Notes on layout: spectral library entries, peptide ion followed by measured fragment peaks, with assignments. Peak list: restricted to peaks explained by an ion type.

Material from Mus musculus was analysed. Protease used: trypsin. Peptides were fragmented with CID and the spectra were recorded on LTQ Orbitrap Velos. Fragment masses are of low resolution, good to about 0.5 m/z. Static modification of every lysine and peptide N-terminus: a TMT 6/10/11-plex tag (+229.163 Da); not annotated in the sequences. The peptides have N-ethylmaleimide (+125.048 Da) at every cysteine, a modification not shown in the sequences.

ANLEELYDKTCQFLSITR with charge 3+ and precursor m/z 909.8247
1) 776.1:100 (y10(2+))
2) 1177.5:25 (b8)
3) 1127.1:19 (b14(2+))
4) 1178.5:18 (b8 M+1)
5) 1277.3:16 (b17(2+))
6) 971.7:15 (y13(2+))
7) 768.2:14 (b9(2+))
8) 1214.6:13 (y17(2+))
9) 1070.4:12 (b13(2+))
10) 786.4:10 (b5)
11) 1100.8:7 (y15(2+))
12) 818.6:6 (b10(2+))
13) 1092.5:6 (y8)
14) 657.5:5 (b4)
15) 1193.5:5 (y9)
16) 415.2:4 (b2)
17) 1062.5:3 (b7)
18) 476.3:3 (y4)
19) 1063.5:3 (b7 M+1)
Confidence: 99%

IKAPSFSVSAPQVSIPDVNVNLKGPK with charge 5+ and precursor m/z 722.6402
1) 820.1:100 (y11(2+))
2) 986.3:10 (b15(2+))
3) 558.0:3 (y6(2+))
4) 473.3:2 (y2)
Confidence: 99%

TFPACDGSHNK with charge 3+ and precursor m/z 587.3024
1) 581.5:100 (parent-18(3+))
2) 386.2:94 (y5(2+))
3) 490.3:91 (y2)
4) 989.4:86 (b6)
5) 314.2:54 (y3(2+))
6) 376.3:44 (y1)
7) 246.1:43 (y2(2+))
8) 692.9:41 (b10(2+))
9) 1133.5:32 (b8)
10) 575.4:28 (b3)
11) 635.9:23 (b9(2+))
12) 478.2:19 (b2)
13) 646.4:18 (b4)
14) 557.7:17 (y7(2+))
15) 641.9:13 (y9(2+))
16) 1046.5:12 (b7)
17) 714.5:12 (y4)
18) 443.9:12 (y6(2+))
Confidence: 99%

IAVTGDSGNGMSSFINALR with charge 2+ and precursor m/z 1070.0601
1) 786.4:100 (b6)
2) 1353.6:66 (y13)
3) 787.4:48 (b6 M+1)
4) 513.4:36 (b3)
5) 414.3:31 (b2)
6) 1095.5:22 (y10)
7) 614.4:20 (b4)
8) 1626.7:20 (y16)
9) 1044.5:18 (b9)
10) 1525.6:17 (y15)
11) 514.5:17 (b3 M+1)
12) 343.2:13 (b1)
13) 1096.5:12 (y10 M+1)
14) 1796.6:12 (y18)
15) 907.5:12 (y8)
16) 873.5:10 (b7)
17) 1232.5:10 (b11)
18) 1233.5:9 (b11 M+1)
19) 671.5:9 (b5)
20) 1468.6:9 (y14)
21) 473.3:8 (y4)
22) 1725.7:8 (y17)
Confidence: 99%

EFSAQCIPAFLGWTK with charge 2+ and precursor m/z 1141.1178
1) 1020.4:100 (b6)
2) 1148.6:68 (y8)
3) 1489.7:53 (y10)
4) 720.5:53 (y4)
5) 1149.6:42 (y8 M+1)
6) 1490.6:40 (y10 M+1)
7) 792.4:40 (b5)
8) 1021.4:32 (b6 M+1)
9) 980.4:29 (y6)
10) 833.5:26 (y5)
11) 664.3:24 (b4)
12) 1471.7:21 (y10-18)
13) 1448.7:18 (b10)
14) 477.5:18 (y2)
15) 1561.8:17 (b11)
Confidence: 99%

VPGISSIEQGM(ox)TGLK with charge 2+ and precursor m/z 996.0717
1) 1662.8:100 (y14)
2) 832.0:95 (y14(2+))
3) 1598.8:61 (b14-17)
4) 979.4:28 (y7)
5) 329.3:25 (b1)
6) 987.1:25 (parent-18(2+))
7) 1663.8:21 (y14 M+1)
8) 1108.6:19 (y8)
9) 1599.8:17 (b14-17 M+1)
10) 1012.5:17 (b8)
11) 851.5:15 (y6)
12) 647.4:15 (y4)
13) 1395.6:14 (y11)
14) 376.2:14 (y1)
15) 1140.6:13 (b9)
16) 883.5:12 (b7)
17) 1013.6:9 (b8 M+1)
Confidence: 99%